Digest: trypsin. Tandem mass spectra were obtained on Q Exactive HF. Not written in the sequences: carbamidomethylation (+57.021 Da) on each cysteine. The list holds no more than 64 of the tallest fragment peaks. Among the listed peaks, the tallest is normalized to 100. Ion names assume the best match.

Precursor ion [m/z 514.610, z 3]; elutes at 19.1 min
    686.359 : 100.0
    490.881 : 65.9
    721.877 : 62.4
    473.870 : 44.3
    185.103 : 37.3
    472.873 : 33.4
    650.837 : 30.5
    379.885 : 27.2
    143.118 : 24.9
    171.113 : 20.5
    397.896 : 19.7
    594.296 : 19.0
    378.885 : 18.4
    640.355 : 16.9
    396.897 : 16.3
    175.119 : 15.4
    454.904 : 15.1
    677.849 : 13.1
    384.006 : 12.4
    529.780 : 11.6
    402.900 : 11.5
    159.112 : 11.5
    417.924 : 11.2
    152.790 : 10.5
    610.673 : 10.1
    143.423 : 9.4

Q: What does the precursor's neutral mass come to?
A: 1540.808 Da. Working: subtract the proton mass 1.00728 from the m/z, then multiply by 3.

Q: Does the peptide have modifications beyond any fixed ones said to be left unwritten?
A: No.

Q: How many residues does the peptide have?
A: 13 residues in total.

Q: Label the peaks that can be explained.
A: 175.119 y1 +R | 529.780 y8^2 | 594.296 y9^2 +E | 650.837 y10^2 +L | 686.359 y11^2 +A | 721.877 y12^2 +A | 171.113 b2 +VA | 677.849 y11-NH3^2 | 143.118 a2

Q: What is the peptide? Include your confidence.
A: VAALERQNQQQTR
Confidence in the match: very strong